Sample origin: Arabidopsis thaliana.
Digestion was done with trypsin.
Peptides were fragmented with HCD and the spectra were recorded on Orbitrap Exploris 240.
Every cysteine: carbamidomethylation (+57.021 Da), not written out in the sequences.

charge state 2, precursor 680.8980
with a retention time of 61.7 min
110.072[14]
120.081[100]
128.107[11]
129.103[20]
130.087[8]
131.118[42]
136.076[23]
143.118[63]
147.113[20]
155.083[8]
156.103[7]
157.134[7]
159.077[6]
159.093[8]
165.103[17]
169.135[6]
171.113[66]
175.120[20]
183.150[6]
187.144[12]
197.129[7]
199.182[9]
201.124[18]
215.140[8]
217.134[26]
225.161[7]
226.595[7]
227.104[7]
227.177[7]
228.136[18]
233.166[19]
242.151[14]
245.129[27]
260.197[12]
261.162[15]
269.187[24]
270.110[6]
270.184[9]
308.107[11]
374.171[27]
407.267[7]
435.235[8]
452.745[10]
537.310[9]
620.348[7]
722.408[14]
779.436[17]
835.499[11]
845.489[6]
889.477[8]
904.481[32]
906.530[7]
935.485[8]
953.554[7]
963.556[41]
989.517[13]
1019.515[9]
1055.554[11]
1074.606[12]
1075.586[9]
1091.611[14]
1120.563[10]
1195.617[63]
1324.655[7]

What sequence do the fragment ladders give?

Neutral mass 1359.781 Da (precursor m/z 680.8980, 2+).

For the y series, read from the C-terminus and start from water plus a proton (19.018):
y1 147.113: +128.095 = K
y2 260.197: +113.084 = L/I
y3 407.267: +147.070 = F
y? 722.408: +315.141 = a gap that could be E + W
y? 835.499: +113.091 = L/I
y? 906.530: +71.031 = A
y? 963.556: +57.026 = G
y? 1091.611: +128.055 = Q
Intact peptide (MH+) less the final y ion: 269.18 = a gap that could be L/I + R

Series: b; read from: N-terminus; start: a proton (1.007):
b2 171.113: +170.106 = a gap that could be A + V, or G + L/I
b3 270.184: +99.071 = V

Sequence with mass gaps: (170.106 Da)VQGAL(315.141 Da)FLK. Mass does not tell L from I, so L stands for either.

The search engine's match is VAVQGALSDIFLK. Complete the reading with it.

170.106 = VA (calculated 170.106)
315.141 = SDI (calculated 315.143)
The peptide's calculated mass is 1359.776 Da.

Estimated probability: 99%
Peak annotations:
Imm-F	120.081
y1-H2O+	129.103
y1-NH3+	130.087
a2+	143.118
y1+	147.113
b2+	171.113
internal GAL	242.151
y2+	260.197
b3+	270.184
y3+	407.267
y10-H2O++	537.310
y6+	722.408
y7+	835.499
y8+	906.530
y9+	963.556
y10+	1091.611